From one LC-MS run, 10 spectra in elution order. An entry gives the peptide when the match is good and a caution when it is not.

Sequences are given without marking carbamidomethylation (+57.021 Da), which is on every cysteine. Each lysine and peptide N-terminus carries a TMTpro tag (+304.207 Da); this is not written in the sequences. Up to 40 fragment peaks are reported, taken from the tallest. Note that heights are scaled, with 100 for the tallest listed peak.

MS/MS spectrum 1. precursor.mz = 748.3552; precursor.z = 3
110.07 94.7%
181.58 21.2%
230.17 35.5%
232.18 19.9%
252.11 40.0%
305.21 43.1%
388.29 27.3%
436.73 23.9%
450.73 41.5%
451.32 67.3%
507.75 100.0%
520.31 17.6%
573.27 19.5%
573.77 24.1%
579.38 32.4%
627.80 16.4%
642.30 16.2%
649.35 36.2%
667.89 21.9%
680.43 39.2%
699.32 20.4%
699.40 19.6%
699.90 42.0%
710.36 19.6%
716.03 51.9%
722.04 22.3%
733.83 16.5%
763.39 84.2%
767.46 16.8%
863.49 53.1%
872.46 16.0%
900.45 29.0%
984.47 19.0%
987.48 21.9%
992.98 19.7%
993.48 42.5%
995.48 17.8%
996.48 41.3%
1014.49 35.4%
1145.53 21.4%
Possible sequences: {"TNENHNMHNS(ph)TQK": "good, 95%"}
Modifications: phosphorylation on S10 | Precursor error: -0.4 ppm | Matched intensity: 62% | Species: Plasmodium falciparum
Fragment matches:
- 110.07: H immonium
- 252.11: int. NH
- 305.21: tag ion
- 450.73: b5^2
- 451.32: y1
- 507.75: b6^2
- 520.31: b2
- 573.27: b7^2
- 573.77: b7^2 isotope
- 579.38: y2
- 649.35: b3
- 680.43: y3
- 763.39: b4
- 863.49: y5-98
- 872.46: a5
- 900.45: b5
- 996.48: b6-18
- 1014.49: b6
- 1145.53: b7

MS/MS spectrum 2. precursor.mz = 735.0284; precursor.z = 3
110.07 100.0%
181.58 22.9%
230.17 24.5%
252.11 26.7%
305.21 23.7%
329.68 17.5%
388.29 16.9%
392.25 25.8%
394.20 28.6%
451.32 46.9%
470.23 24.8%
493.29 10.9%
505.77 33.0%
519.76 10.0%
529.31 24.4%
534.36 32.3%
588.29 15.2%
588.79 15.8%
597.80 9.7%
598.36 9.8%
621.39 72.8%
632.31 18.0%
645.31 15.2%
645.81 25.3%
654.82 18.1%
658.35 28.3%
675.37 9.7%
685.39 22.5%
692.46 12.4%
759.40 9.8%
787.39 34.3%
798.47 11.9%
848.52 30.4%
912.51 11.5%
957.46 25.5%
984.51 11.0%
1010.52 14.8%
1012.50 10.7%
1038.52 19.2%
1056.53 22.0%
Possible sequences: {"SHEETS(ph)VHNLSM(ox)K": "fair, 70%", "SHEET(ph)SVHNLSM(ox)K": "speculative, 25%"}
The site of the modification is ambiguous.
Species: Plasmodium falciparum
Fragment matches (best match):
- 110.07: H immonium
- 252.11: int. HN
- 305.21: tag ion
- 329.68: b3^2
- 392.25: b1
- 394.20: b4^2
- 451.32: y1
- 529.31: b2
- 534.36: y2-64
- 598.36: y2
- 621.39: y3-64
- 658.35: b3
- 685.39: y3
- 759.40: a4
- 787.39: b4
- 798.47: y4
- 848.52: y5-64
- 912.51: y5
- 957.46: b6-98
- 1056.53: b7-98

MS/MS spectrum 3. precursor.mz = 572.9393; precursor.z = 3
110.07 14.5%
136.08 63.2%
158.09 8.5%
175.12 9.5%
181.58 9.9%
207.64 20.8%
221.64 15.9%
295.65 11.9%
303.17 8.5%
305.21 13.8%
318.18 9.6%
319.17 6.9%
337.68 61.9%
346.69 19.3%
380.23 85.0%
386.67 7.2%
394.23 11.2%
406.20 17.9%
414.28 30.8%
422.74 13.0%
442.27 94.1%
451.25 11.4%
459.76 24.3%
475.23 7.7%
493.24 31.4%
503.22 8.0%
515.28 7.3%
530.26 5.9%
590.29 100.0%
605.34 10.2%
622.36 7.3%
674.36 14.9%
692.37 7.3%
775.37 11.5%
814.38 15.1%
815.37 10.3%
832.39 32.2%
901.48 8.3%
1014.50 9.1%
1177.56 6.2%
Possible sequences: {"HYS(ph)LGGQPSSSGR": "firm, 99%"}
Modifications: phosphorylation on S3 | Precursor error: +0.4 ppm | Matched intensity: 77% | Species: Plasmodium falciparum
Fragment matches:
- 110.07: H immonium
- 136.08: Y immonium
- 158.09: y1-17
- 175.12: y1
- 221.64: b1^2
- 295.65: y6^2
- 303.17: b2^2
- 305.21: tag ion
- 319.17: y3
- 337.68: b3-98^2
- 386.67: b3^2
- 394.23: b4-98^2
- 406.20: y4
- 414.28: a1
- 422.74: b5-98^2
- 442.27: b1
- 451.25: b6-98^2
- 475.23: y5-18
- 493.24: y5
- 515.28: b7-98^2
- 590.29: y6
- 605.34: b2
- 674.36: b3-98
- 775.37: y8
- 814.38: y9-18
- 815.37: y9-17
- 832.39: y9
- 901.48: b6-98
- 1014.50: y11-98
- 1177.56: y12-98

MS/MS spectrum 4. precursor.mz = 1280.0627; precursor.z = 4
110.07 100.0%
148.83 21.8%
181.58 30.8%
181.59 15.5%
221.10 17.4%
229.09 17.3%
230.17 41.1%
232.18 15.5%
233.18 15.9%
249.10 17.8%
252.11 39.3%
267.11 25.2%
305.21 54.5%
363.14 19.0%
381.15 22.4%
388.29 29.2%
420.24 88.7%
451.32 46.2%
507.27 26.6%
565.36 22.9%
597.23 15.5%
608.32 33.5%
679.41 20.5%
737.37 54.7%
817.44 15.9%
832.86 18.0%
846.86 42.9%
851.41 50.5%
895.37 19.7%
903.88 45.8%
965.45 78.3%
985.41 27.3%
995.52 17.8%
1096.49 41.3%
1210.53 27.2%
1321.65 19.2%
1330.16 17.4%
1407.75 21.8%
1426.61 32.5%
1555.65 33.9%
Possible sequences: {"DSTENNMNTDEHNYYNNGNIS(ph)SNDLENNIQTNNRNNNK": "tentative, 45%", "DSTENNMNTDEHNYYNNGNISS(ph)NDLENNIQTNNRNNNK": "tentative, 45%"}
The site of the modification is ambiguous.
Species: Plasmodium falciparum
Fragment matches (best match):
- 110.07: H immonium
- 229.09: int. NN
- 249.10: int. EH-18
- 252.11: int. HN
- 267.11: int. EH
- 305.21: tag ion
- 363.14: int. EHN-18
- 381.15: int. EHN
- 420.24: b1
- 451.32: y1
- 507.27: b2
- 565.36: y2
- 608.32: b3
- 679.41: y3
- 737.37: b4
- 817.44: y11^2
- 846.86: b12^2
- 851.41: b5
- 895.37: b13-17^2
- 903.88: b13^2
- 965.45: b6
- 985.41: b14^2
- 995.52: y14^2
- 1096.49: b7
- 1210.53: b8
- 1330.16: y21-98^2
- 1426.61: b10
- 1555.65: b11

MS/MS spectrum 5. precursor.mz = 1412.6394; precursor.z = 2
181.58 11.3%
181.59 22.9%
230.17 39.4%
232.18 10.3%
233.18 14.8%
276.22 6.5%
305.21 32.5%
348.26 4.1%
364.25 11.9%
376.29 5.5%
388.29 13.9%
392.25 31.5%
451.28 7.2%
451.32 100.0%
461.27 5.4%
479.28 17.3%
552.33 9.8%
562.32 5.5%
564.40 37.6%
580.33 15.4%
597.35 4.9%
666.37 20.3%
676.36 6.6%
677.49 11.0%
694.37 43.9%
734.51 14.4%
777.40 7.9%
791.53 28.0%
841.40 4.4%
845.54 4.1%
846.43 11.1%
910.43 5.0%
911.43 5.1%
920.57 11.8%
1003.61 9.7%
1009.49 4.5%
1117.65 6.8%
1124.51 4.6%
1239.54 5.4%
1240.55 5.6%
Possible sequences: {"SSTNM(ox)S(ph)YDDNQNM(ox)EGGLLK": "good, 95%"}
Modifications: oxidation on M5, phosphorylation on S6 and oxidation on M13 | Precursor error: +1.9 ppm | Matched intensity: 73% | Species: Plasmodium falciparum
Fragment matches:
- 305.21: tag ion
- 364.25: a1
- 392.25: b1
- 451.28: a2
- 451.32: y1
- 461.27: b2-18
- 479.28: b2
- 552.33: a3
- 562.32: b3-18
- 564.40: y2
- 580.33: b3
- 666.37: a4
- 676.36: b4-18
- 677.49: y3
- 694.37: b4
- 734.51: y4
- 777.40: b5-64
- 791.53: y5
- 841.40: b5
- 910.43: b6-98
- 911.43: b6-98 isotope
- 920.57: y6
- 1003.61: y7-64
- 1117.65: y8-64
- 1124.51: y17-98^2

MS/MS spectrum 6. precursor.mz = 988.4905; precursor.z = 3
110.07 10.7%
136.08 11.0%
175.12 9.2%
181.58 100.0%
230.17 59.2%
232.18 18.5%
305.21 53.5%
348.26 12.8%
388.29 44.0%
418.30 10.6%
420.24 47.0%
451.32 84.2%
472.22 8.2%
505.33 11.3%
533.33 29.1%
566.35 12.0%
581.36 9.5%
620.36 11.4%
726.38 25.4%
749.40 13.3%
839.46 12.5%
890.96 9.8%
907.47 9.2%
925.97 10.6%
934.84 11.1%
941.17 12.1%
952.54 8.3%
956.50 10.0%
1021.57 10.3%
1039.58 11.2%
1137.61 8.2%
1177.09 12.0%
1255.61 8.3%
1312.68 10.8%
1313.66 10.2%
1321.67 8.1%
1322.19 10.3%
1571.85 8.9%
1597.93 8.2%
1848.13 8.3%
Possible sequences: {"DISEGTM(ox)NKEDS(ph)LICDK": "good, 85%", "DISEGT(ph)M(ox)NKEDSLICDK": "speculative, 15%"}
The site of the modification is ambiguous.
Modifications: oxidation on M7 and phosphorylation on S12 | Precursor error: +0.3 ppm | Matched intensity: 42% | Species: Plasmodium falciparum
Fragment matches (best match):
- 305.21: tag ion
- 420.24: b1
- 451.32: y1
- 505.33: a2
- 533.33: b2
- 566.35: y2
- 620.36: b3
- 726.38: y3
- 749.40: b4
- 839.46: y4
- 907.47: b6
- 952.54: y5
- 1021.57: y6-98

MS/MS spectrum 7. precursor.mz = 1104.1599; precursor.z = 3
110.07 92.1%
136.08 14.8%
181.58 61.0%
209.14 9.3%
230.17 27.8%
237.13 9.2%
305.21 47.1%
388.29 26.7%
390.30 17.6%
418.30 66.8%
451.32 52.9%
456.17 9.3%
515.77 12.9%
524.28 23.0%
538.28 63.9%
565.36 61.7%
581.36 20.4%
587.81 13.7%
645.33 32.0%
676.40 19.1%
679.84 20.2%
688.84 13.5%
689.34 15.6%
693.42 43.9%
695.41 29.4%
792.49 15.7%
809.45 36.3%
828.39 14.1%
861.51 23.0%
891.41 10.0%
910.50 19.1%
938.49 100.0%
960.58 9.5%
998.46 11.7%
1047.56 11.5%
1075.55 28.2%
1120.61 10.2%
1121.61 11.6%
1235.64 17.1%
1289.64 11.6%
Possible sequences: {"LYNNEHVDS(ph)YDSGVDCVS(ph)VQNK": "tentative, 45%", "LYNNEHVDSYDS(ph)GVDCVS(ph)VQNK": "tentative, 40%", "LYNNEHVDSY(ph)DSGVDCVS(ph)VQNK": "speculative, 10%"}
The site of the modification is ambiguous.
Species: Plasmodium falciparum
Fragment matches (best match):
- 110.07: H immonium
- 136.08: Y immonium
- 209.14: int. HV-28
- 237.13: int. HV
- 305.21: tag ion
- 390.30: a1
- 418.30: b1
- 451.32: y1
- 538.28: b6^2
- 565.36: y2
- 581.36: b2
- 587.81: b7^2
- 645.33: b8^2
- 676.40: y3-17
- 679.84: b9-98^2
- 693.42: y3
- 695.41: b3
- 792.49: y4
- 809.45: b4
- 861.51: y5-98
- 910.50: a5
- 938.49: b5
- 960.58: y6-98
- 1047.56: a6
- 1075.55: b6
- 1120.61: y7-98
- 1121.61: y7-98 isotope
- 1235.64: y8-98
- 1289.64: b8

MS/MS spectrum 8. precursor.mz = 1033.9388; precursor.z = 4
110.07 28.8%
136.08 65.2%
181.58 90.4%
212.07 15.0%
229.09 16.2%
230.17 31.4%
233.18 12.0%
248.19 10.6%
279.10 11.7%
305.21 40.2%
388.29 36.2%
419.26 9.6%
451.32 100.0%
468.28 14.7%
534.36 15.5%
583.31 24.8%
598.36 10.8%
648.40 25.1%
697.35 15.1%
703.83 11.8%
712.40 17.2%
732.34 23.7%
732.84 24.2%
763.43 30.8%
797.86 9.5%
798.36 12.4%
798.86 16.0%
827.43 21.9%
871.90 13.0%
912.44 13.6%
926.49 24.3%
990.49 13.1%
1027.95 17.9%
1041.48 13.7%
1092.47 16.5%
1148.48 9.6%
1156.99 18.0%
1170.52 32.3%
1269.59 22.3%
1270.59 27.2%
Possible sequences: {"YDNTNEEVHGMFQS(ph)DEEYDNNNLYDNM(ox)K": "fair, 75%", "YDNTNEEVHGMFQSDEEY(ph)DNNNLYDNM(ox)K": "speculative, 20%"}
The site of the modification is ambiguous.
Fragment matches (best match):
- 110.07: H immonium
- 136.08: Y immonium
- 229.09: int. NN
- 279.10: int. YD
- 305.21: tag ion
- 451.32: y1
- 468.28: b1
- 534.36: y2-64
- 583.31: b2
- 598.36: y2
- 648.40: y3-64
- 697.35: b3
- 703.83: b9^2
- 712.40: y3
- 732.34: b10^2
- 732.84: b10^2 isotope
- 763.43: y4-64
- 797.86: b11^2
- 798.36: b11^2 isotope
- 798.86: b11^2 2nd isotope
- 827.43: y4
- 912.44: b5
- 926.49: y5-64
- 990.49: y5
- 1041.48: b6
- 1170.52: b7
- 1269.59: b8
- 1270.59: b8 isotope

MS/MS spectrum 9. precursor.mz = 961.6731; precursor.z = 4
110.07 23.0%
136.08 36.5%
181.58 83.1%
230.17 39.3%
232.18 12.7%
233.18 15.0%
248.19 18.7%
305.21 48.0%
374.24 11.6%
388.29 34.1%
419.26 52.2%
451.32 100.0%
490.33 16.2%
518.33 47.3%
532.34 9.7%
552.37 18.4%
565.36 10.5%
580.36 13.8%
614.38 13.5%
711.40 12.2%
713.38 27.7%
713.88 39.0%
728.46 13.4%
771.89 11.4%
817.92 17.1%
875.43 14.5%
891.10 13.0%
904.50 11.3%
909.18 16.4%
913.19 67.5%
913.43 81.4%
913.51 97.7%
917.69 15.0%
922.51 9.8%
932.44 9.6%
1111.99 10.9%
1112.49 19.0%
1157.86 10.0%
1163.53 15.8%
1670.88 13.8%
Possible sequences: {"NVPLYNERNNDDDEDDGIS(ph)S(ph)TMRDYK": "tentative, 45%", "NVPLYNERNNDDDEDDGISS(ph)T(ph)MRDYK": "speculative, 20%", "NVPLYNERNNDDDEDDGIS(ph)ST(ph)MRDYK": "speculative, 20%"}
The site of the modification is ambiguous.
Species: Plasmodium falciparum
Fragment matches (best match):
- 136.08: Y immonium
- 305.21: tag ion
- 419.26: b1
- 451.32: y1
- 490.33: a2
- 518.33: b2
- 614.38: y2
- 711.40: y3-18
- 728.46: b4
- 932.44: b13^2
- 1111.99: b16^2
- 1112.49: b16^2 isotope

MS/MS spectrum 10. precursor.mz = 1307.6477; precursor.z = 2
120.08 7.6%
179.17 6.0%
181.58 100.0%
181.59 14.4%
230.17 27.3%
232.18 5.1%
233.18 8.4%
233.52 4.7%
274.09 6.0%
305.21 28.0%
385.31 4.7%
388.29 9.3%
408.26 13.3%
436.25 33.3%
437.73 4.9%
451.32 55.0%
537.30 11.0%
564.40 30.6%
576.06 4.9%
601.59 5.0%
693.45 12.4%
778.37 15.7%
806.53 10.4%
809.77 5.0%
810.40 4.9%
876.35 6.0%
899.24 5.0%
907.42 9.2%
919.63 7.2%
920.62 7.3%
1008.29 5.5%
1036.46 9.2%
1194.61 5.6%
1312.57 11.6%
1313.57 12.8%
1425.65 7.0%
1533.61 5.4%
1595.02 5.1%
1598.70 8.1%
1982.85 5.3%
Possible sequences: {"MTGS(ph)DEEFEIGDILEIK": "firm, 98%"}
Modifications: phosphorylation on S4 | Precursor error: +1.0 ppm | Matched intensity: 51% | Species: Plasmodium falciparum
Fragment matches:
- 120.08: F immonium
- 305.21: tag ion
- 408.26: a1
- 436.25: b1
- 451.32: y1
- 537.30: b2
- 564.40: y2
- 693.45: y3
- 778.37: b5-98
- 806.53: y4
- 876.35: b5
- 907.42: b6-98
- 1036.46: b7-98
- 1312.57: b9-98
- 1313.57: b9-98 isotope
- 1425.65: b10-98

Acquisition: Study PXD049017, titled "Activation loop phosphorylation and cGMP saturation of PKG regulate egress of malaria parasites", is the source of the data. This sample is of Plasmodium falciparum 3D7 origin. Sample conditions: strain: 3D7; material: schizonts; treatment: compound 2 for 2 h then washout for 15 min; extract: phosphopeptides (SMOAC TiO2 and Fe-NTA), high pH reversed-phase fraction; tmt mix: PKG-GFP control, pkg T695A and pkg T695E lines (rapamycin treated), 3 biological x 2 technical replicates; fraction: 4. Protein cleavage by trypsin. Which instrument and fragmentation? Orbitrap Eclipse and HCD.